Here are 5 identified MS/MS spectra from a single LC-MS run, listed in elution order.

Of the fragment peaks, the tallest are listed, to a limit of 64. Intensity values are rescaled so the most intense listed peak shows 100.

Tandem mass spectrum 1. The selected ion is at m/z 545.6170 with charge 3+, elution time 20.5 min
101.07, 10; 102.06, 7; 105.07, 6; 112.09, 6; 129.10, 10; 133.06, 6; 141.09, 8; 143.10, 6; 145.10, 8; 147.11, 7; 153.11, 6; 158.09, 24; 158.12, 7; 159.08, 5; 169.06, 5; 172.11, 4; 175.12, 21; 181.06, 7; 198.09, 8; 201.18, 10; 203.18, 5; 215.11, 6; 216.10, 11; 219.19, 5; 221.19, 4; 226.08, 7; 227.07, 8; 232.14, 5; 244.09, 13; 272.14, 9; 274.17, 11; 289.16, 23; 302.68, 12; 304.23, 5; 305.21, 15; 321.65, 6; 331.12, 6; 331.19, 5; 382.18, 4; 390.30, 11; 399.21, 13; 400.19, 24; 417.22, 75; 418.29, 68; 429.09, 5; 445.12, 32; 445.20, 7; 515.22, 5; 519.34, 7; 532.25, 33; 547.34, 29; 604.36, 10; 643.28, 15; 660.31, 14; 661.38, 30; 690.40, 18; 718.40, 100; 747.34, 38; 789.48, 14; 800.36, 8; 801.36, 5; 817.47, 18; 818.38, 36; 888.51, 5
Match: [iTRAQ8plex]-LEGGGVASQDQGGR
Probability: 99%
Molecular formula: C59[13C]7H111N22[15N]O25
Precursor mass error: -2.1 ppm
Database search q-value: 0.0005
Fragment matches:
101.07, 10 imm(Q); 102.06, 7 imm(E); 105.07, 6 n/a; 112.09, 6 imm(R-NH3); 129.10, 10 n/a; 133.06, 6 n/a; 141.09, 8 n/a; 143.10, 6 n/a; 145.10, 8 n/a; 147.11, 7 n/a; 153.11, 6 n/a; 158.09, 24 y1-NH3+; 158.12, 7 n/a; 159.08, 5 internal AS; 169.06, 5 n/a; 172.11, 4 n/a; 175.12, 21 y1+; 181.06, 7 n/a; 198.09, 8 internal SQ-H2O; 201.18, 10 n/a; 203.18, 5 n/a; 215.11, 6 y2-NH3+; 216.10, 11 internal SQ; 219.19, 5 n/a; 221.19, 4 n/a; 226.08, 7 n/a; 227.07, 8 n/a; 232.14, 5 y2+; 244.09, 13 internal QD; 272.14, 9 y3-NH3+; 274.17, 11 n/a; 289.16, 23 y3+; 302.68, 12 n/a; 304.23, 5 n/a; 305.21, 15 cleaved tag; 321.65, 6 y6-H2O++; 331.12, 6 internal SQD; 331.19, 5 n/a; 382.18, 4 n/a; 390.30, 11 a1+; 399.21, 13 y4-H2O+; 400.19, 24 y4-NH3+; 417.22, 75 y4+; 418.29, 68 b1+; 429.09, 5 n/a; 445.12, 32 n/a; 445.20, 7 n/a; 515.22, 5 y5-NH3+; 519.34, 7 a2+; 532.25, 33 y5+; 547.34, 29 b2+; 604.36, 10 b3+; 643.28, 15 y6-NH3+; 660.31, 14 y6+; 661.38, 30 b4+; 690.40, 18 a5+; 718.40, 100 b5+; 747.34, 38 y7+; 789.48, 14 a6+; 800.36, 8 y8-H2O+; 801.36, 5 y8-H2O+ iso1; 817.47, 18 b6+; 818.38, 36 y8+; 888.51, 5 b7+

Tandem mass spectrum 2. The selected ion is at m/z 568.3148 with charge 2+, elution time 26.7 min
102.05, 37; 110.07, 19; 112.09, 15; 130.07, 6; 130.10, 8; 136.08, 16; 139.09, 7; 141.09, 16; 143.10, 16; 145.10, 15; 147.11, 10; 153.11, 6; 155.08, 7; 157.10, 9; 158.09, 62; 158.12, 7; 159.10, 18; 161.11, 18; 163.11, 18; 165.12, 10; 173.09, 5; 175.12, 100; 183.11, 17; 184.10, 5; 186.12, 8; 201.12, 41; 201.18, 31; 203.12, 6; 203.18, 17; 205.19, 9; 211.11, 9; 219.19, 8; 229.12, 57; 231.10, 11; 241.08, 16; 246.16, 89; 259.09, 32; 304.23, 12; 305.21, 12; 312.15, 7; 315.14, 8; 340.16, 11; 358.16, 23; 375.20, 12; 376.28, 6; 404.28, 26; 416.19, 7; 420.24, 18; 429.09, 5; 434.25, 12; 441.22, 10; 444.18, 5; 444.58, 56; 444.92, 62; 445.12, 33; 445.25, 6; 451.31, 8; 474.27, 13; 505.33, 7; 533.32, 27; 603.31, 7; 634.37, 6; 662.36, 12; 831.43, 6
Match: [iTRAQ8plex]-VEEVEAR
Probability: 99%
Molecular formula: C41[13C]7H82N13[15N]O17
Precursor mass error: -3.3 ppm
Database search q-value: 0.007
Fragment matches:
102.05, 37 imm(E); 110.07, 19 n/a; 112.09, 15 imm(R-NH3); 130.07, 6 n/a; 130.10, 8 n/a; 136.08, 16 n/a; 139.09, 7 n/a; 141.09, 16 n/a; 143.10, 16 n/a; 145.10, 15 n/a; 147.11, 10 n/a; 153.11, 6 n/a; 155.08, 7 n/a; 157.10, 9 n/a; 158.09, 62 y1-NH3+; 158.12, 7 n/a; 159.10, 18 n/a; 161.11, 18 n/a; 163.11, 18 n/a; 165.12, 10 n/a; 173.09, 5 n/a; 175.12, 100 y1+; 183.11, 17 n/a; 184.10, 5 n/a; 186.12, 8 n/a; 201.12, 41 n/a; 201.18, 31 n/a; 203.12, 6 n/a; 203.18, 17 n/a; 205.19, 9 n/a; 211.11, 9 n/a; 219.19, 8 n/a; 229.12, 57 n/a; 231.10, 11 n/a; 241.08, 16 n/a; 246.16, 89 y2+; 259.09, 32 n/a; 304.23, 12 n/a; 305.21, 12 cleaved tag; 312.15, 7 n/a; 315.14, 8 n/a; 340.16, 11 n/a; 358.16, 23 internal EEV; 375.20, 12 y3+; 376.28, 6 a1+; 404.28, 26 b1+; 416.19, 7 n/a; 420.24, 18 n/a; 429.09, 5 n/a; 434.25, 12 n/a; 441.22, 10 n/a; 444.18, 5 n/a; 444.58, 56 n/a; 444.92, 62 n/a; 445.12, 33 n/a; 445.25, 6 n/a; 451.31, 8 n/a; 474.27, 13 y4+; 505.33, 7 a2+; 533.32, 27 b2+; 603.31, 7 y5+; 634.37, 6 a3+; 662.36, 12 b3+; 831.43, 6 n/a

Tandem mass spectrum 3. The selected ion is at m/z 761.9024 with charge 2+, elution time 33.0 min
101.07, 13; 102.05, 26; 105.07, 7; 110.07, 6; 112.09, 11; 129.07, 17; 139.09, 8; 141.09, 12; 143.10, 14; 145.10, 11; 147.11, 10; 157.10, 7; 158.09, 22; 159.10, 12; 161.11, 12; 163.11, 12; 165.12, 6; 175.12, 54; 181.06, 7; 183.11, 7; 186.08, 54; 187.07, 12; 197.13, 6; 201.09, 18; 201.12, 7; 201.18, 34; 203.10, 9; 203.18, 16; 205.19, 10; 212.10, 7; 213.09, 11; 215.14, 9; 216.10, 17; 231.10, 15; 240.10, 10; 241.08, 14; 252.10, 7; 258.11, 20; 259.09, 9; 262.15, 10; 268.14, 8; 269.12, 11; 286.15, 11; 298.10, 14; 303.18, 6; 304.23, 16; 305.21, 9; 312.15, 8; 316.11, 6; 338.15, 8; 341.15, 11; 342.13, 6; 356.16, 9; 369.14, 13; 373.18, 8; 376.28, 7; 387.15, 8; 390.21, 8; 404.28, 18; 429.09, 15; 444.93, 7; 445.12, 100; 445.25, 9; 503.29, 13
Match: [iTRAQ8plex]-VTEEGAELSQR
Probability: 99%
Molecular formula: C56[13C]7H107N18[15N]O24
Precursor mass error: -2.6 ppm
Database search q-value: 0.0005
Fragment matches:
101.07, 13 imm(Q); 102.05, 26 imm(E); 105.07, 7 n/a; 110.07, 6 n/a; 112.09, 11 imm(R-NH3); 129.07, 17 n/a; 139.09, 8 n/a; 141.09, 12 n/a; 143.10, 14 n/a; 145.10, 11 n/a; 147.11, 10 n/a; 157.10, 7 n/a; 158.09, 22 y1-NH3+; 159.10, 12 n/a; 161.11, 12 n/a; 163.11, 12 n/a; 165.12, 6 n/a; 175.12, 54 y1+; 181.06, 7 n/a; 183.11, 7 n/a; 186.08, 54 n/a; 187.07, 12 n/a; 197.13, 6 n/a; 201.09, 18 n/a; 201.12, 7 n/a; 201.18, 34 n/a; 203.10, 9 n/a; 203.18, 16 n/a; 205.19, 10 n/a; 212.10, 7 n/a; 213.09, 11 n/a; 215.14, 9 n/a; 216.10, 17 n/a; 231.10, 15 n/a; 240.10, 10 n/a; 241.08, 14 n/a; 252.10, 7 n/a; 258.11, 20 n/a; 259.09, 9 n/a; 262.15, 10 n/a; 268.14, 8 n/a; 269.12, 11 n/a; 286.15, 11 y2-NH3+; 298.10, 14 n/a; 303.18, 6 y2+; 304.23, 16 n/a; 305.21, 9 cleaved tag; 312.15, 8 n/a; 316.11, 6 n/a; 338.15, 8 n/a; 341.15, 11 n/a; 342.13, 6 n/a; 356.16, 9 n/a; 369.14, 13 n/a; 373.18, 8 y3-NH3+; 376.28, 7 a1+; 387.15, 8 n/a; 390.21, 8 y3+; 404.28, 18 b1+; 429.09, 15 n/a; 444.93, 7 n/a; 445.12, 100 n/a; 445.25, 9 n/a; 503.29, 13 y4+

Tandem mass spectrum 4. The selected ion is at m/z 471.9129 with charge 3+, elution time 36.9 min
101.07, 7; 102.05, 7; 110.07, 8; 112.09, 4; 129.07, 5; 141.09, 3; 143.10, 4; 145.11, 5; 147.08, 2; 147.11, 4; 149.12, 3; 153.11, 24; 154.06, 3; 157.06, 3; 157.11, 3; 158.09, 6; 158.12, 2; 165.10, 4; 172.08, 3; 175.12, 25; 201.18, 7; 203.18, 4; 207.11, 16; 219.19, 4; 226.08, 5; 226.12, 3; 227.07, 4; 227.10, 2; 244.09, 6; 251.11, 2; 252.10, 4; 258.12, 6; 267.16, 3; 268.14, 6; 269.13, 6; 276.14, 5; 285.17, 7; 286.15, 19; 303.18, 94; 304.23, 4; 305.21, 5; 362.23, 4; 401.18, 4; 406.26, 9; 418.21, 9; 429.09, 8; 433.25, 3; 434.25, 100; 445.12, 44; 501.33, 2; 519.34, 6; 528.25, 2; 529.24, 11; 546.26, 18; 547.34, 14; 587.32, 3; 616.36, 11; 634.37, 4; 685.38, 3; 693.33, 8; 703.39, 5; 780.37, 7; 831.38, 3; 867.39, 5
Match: [iTRAQ8plex]-ELSSFQDQR
Probability: 99%
Molecular formula: C53[13C]7H96N17[15N]O21
Precursor mass error: -2.4 ppm
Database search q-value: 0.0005
Fragment matches:
101.07, 7 imm(Q); 102.05, 7 imm(E); 110.07, 8 n/a; 112.09, 4 imm(R-NH3); 129.07, 5 n/a; 141.09, 3 n/a; 143.10, 4 n/a; 145.11, 5 n/a; 147.08, 2 n/a; 147.11, 4 n/a; 149.12, 3 n/a; 153.11, 24 n/a; 154.06, 3 n/a; 157.06, 3 n/a; 157.11, 3 y1-H2O+; 158.09, 6 y1-NH3+; 158.12, 2 n/a; 165.10, 4 n/a; 172.08, 3 n/a; 175.12, 25 y1+; 201.18, 7 n/a; 203.18, 4 n/a; 207.11, 16 n/a; 219.19, 4 n/a; 226.08, 5 n/a; 226.12, 3 n/a; 227.07, 4 n/a; 227.10, 2 n/a; 244.09, 6 internal QD; 251.11, 2 n/a; 252.10, 4 n/a; 258.12, 6 n/a; 267.16, 3 n/a; 268.14, 6 n/a; 269.13, 6 n/a; 276.14, 5 internal FQ; 285.17, 7 y2-H2O+; 286.15, 19 y2-NH3+; 303.18, 94 y2+; 304.23, 4 n/a; 305.21, 5 cleaved tag; 362.23, 4 n/a; 401.18, 4 y3-NH3+; 406.26, 9 a1+; 418.21, 9 y3+; 429.09, 8 n/a; 433.25, 3 n/a; 434.25, 100 b1+; 445.12, 44 n/a; 501.33, 2 n/a; 519.34, 6 a2+; 528.25, 2 y4-H2O+; 529.24, 11 y4-NH3+; 546.26, 18 y4+; 547.34, 14 b2+; 587.32, 3 n/a; 616.36, 11 b3-H2O+; 634.37, 4 b3+; 685.38, 3 n/a; 693.33, 8 y5+; 703.39, 5 b4-H2O+; 780.37, 7 y6+; 831.38, 3 n/a; 867.39, 5 y7+

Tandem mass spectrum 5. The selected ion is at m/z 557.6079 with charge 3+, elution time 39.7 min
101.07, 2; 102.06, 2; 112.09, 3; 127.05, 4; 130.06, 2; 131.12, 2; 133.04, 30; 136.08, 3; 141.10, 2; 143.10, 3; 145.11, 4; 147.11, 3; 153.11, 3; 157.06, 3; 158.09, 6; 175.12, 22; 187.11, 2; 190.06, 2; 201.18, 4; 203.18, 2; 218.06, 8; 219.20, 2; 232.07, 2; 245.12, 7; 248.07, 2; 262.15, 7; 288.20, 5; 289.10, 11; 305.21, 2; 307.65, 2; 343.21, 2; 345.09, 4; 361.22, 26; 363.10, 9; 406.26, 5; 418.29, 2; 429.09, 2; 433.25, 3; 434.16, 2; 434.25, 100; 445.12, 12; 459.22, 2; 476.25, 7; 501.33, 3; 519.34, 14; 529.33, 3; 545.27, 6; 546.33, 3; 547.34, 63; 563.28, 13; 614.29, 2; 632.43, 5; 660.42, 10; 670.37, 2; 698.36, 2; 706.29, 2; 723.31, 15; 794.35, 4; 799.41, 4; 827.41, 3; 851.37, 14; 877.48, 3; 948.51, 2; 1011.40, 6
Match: [iTRAQ8plex]-ELIC[Carbamidomethyl]GAC[Carbamidomethyl]SDVSR
Probability: 99%
Molecular formula: C60[13C]7H115N20[15N]O24S2
Precursor mass error: -3.1 ppm
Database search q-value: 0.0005
Fragment matches:
101.07, 2 n/a; 102.06, 2 imm(E); 112.09, 3 imm(R-NH3); 127.05, 4 n/a; 130.06, 2 n/a; 131.12, 2 n/a; 133.04, 30 imm(C(cam)); 136.08, 3 n/a; 141.10, 2 n/a; 143.10, 3 n/a; 145.11, 4 n/a; 147.11, 3 n/a; 153.11, 3 n/a; 157.06, 3 n/a; 158.09, 6 y1-NH3+; 175.12, 22 y1+; 187.11, 2 internal VS; 190.06, 2 internal C[Carbamidomethyl]G-CO; 201.18, 4 n/a; 203.18, 2 n/a; 218.06, 8 internal C[Carbamidomethyl]G; 219.20, 2 n/a; 232.07, 2 internal AC[Carbamidomethyl]; 245.12, 7 y2-NH3+; 248.07, 2 internal C[Carbamidomethyl]S; 262.15, 7 y2+; 288.20, 5 n/a; 289.10, 11 internal C[Carbamidomethyl]GA; 305.21, 2 cleaved tag; 307.65, 2 n/a; 343.21, 2 y3-H2O+; 345.09, 4 internal C[Carbamidomethyl]SD-H2O; 361.22, 26 y3+; 363.10, 9 internal C[Carbamidomethyl]SD; 406.26, 5 a1+; 418.29, 2 n/a; 429.09, 2 n/a; 433.25, 3 n/a; 434.16, 2 n/a; 434.25, 100 b1+; 445.12, 12 n/a; 459.22, 2 y4-NH3+; 476.25, 7 y4+; 501.33, 3 n/a; 519.34, 14 a2+; 529.33, 3 b2-H2O+; 545.27, 6 y5-H2O+; 546.33, 3 n/a; 547.34, 63 b2+; 563.28, 13 y5+; 614.29, 2 n/a; 632.43, 5 a3+; 660.42, 10 b3+; 670.37, 2 n/a; 698.36, 2 n/a; 706.29, 2 y6-NH3+; 723.31, 15 y6+; 794.35, 4 y7+; 799.41, 4 n/a; 827.41, 3 n/a; 851.37, 14 y8+; 877.48, 3 b5+; 948.51, 2 b6+; 1011.40, 6 y9+

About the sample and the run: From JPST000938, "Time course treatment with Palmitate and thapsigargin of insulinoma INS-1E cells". Material from Rattus rattus was analysed. Digestion protease: trypsin. Run on LTQ Orbitrap Velos, fragmented with HCD.